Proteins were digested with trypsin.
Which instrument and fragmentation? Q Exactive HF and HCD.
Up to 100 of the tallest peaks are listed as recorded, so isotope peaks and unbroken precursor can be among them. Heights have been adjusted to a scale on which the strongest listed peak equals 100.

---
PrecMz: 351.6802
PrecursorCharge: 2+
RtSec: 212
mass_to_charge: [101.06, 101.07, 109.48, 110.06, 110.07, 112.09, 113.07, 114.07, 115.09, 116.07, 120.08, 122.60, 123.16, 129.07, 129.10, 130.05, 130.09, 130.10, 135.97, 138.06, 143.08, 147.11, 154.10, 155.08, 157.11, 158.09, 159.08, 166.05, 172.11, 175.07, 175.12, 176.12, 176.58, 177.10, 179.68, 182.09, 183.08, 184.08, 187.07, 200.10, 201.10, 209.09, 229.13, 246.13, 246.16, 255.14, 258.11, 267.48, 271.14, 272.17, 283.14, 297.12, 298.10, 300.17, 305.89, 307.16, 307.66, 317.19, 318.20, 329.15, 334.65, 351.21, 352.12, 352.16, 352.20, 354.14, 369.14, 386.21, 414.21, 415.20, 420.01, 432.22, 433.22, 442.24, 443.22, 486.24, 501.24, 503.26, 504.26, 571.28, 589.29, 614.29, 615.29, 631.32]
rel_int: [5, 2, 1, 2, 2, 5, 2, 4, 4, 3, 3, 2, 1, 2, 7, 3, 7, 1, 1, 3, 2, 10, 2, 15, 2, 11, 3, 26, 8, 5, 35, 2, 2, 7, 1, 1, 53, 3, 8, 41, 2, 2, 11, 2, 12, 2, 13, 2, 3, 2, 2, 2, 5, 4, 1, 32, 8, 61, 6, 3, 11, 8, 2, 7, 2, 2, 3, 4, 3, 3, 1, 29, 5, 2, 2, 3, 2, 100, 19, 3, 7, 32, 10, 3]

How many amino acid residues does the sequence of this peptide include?
Peptide length = 7 residues.

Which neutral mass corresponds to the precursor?
Using (m/z − 1.00728) × 2, the mass is 701.346 Da.

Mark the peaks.
Q immonium	101.07
R-NH3 immonium	112.09
int. AA-CO	115.09
int. AA	143.08
y1-H2O+	157.11
y1-NH3+	158.09
int. AD-CO	159.08
a2+	172.11
y1+	175.12
y1+ iso1	176.12
b2-H2O+	182.09
b2-NH3+	183.08
b2-NH3+ iso1	184.08
int. AD	187.07
b2+	200.10
y2-NH3+	229.13
y2+	246.16
int. ADA	258.11
b3+	271.14
y3-NH3+	300.17
y6-H2O++	307.16
y6-H2O++ iso1	307.66
y3+	317.19
y3+ iso1	318.20
int. ADAA	329.15
b4-NH3+	369.14
y4-H2O+	414.21
y4-NH3+	415.20
y4+	432.22
y4+ iso1	433.22
y5+	503.26
y5+ iso1	504.26
y6-NH3+	614.29
y6-NH3+ iso1	615.29
y6+	631.32

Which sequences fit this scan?
AQADAAR (prob. 99%)

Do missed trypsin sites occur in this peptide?
None were missed.

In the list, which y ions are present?
y1, y2, y3, y4, y5 and y6.

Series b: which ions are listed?
b2 and b3.

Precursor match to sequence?
theoretical_mz=351.6801; error=+0.3 ppm.